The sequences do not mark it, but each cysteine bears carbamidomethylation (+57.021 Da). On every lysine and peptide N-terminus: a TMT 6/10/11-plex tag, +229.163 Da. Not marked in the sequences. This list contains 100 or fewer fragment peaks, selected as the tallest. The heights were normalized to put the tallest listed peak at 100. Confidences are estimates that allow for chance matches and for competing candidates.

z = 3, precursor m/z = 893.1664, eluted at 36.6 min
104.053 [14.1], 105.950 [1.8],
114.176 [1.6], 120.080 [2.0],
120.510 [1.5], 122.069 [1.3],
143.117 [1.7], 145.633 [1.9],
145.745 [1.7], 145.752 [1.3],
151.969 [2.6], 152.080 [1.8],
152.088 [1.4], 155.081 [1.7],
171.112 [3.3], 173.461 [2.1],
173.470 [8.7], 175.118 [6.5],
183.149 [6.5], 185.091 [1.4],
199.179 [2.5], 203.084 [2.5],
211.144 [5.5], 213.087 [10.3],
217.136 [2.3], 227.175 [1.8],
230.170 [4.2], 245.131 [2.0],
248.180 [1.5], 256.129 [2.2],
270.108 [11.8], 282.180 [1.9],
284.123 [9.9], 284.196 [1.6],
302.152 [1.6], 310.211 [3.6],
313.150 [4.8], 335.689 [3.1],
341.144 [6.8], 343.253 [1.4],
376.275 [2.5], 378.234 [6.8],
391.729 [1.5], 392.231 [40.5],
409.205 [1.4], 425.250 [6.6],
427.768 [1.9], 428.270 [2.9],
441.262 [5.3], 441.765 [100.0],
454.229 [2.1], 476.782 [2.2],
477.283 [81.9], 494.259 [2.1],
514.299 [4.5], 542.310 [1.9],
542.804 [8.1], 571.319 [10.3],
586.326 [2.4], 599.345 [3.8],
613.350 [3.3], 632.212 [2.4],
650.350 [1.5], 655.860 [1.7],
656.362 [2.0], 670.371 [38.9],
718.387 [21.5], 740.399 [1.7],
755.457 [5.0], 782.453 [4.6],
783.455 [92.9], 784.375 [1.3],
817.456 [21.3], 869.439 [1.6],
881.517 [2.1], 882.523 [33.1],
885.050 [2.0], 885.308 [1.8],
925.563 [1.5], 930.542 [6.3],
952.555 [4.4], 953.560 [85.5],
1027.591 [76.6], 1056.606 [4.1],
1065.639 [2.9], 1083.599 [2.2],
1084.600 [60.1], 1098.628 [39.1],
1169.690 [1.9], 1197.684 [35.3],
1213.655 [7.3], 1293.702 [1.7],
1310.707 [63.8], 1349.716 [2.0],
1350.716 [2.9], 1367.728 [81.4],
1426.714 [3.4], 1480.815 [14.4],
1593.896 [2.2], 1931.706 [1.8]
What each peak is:
| m/z | ion |
|---|---|
| 175.118 | y1 |
| 571.319 | y5 |
| 718.387 | y6 |
| 817.456 | y7 |
| 930.542 | y8 |
| 1027.591 | y9 |
| 514.299 | y9^2 |
| 1098.628 | y10 |
| 1213.655 | y11 |
| 1310.707 | y12 |
| 655.860 | y12^2 |
| 1367.728 | y13 |
| 1480.815 | y14 |
| 1593.896 | y15 |
| 428.270 | b2 |
| 542.310 | b4 |
| 613.350 | b5 |
| 670.371 | b6 |
| 783.455 | b7 |
| 882.523 | b8 |
| 953.560 | b9 |
| 1084.600 | b10 |
| 1197.684 | b11 |
| 425.250 | y4-NH3 |
| 1349.716 | y13-H2O |
| 755.457 | a7 |
| 925.563 | a9 |
| 1056.606 | a10 |
| 1169.690 | a11 |
| 143.117 | int GI-CO |
| 155.081 | int GP |
| 171.112 | int GI |
| 183.149 | int PI-CO |
| 185.091 | int PD-CO |
| 199.179 | int LI-CO |
| 203.084 | int AM |
| 211.144 | int PI |
| 213.087 | int PD |
| 217.136 | int ML-CO |
| 227.175 | int LI |
| 245.131 | int ML |
| 270.108 | int GPD |
| 282.180 | int API |
| 284.123 | int PDA |
| 284.196 | int IVA |
| 302.152 | int VAM |
| 310.211 | int PIV |
| 341.144 | int GPDA |
| 494.259 | int PDAPI |
| 586.326 | int PIVFE |
| 104.053 | imm(M) |
| 120.080 | imm(F) |
| 230.170 | intact tag |
| 656.362 | y12^2 iso1 |
| 1350.716 | y13-H2O iso1 |
Suggested sequence: PTGGAGIVAMLIGPDAPIVFEPGLR
Probability: 99%
Elemental formula: C120[13C]4H202N29[15N]O33S
Calculated mass: 2676.4876 Da
Measured neutral mass: 2676.477 Da
Residues whose order the peaks leave open: P1-T2, E21-L24

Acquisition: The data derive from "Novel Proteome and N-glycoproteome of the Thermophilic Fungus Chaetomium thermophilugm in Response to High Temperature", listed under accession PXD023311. Organism(s): Thermochaetoides thermophila. Sample conditions: strain: CGMCC 3.17990; material: mycelium; medium: CCM medium; time: 3 days growth; temperature: 30, 50 and 55 °C mixed in one TMT set; fraction: 3. The peptides result from digestion with trypsin. Precursors were fragmented using HCD; instrument: Q Exactive Plus.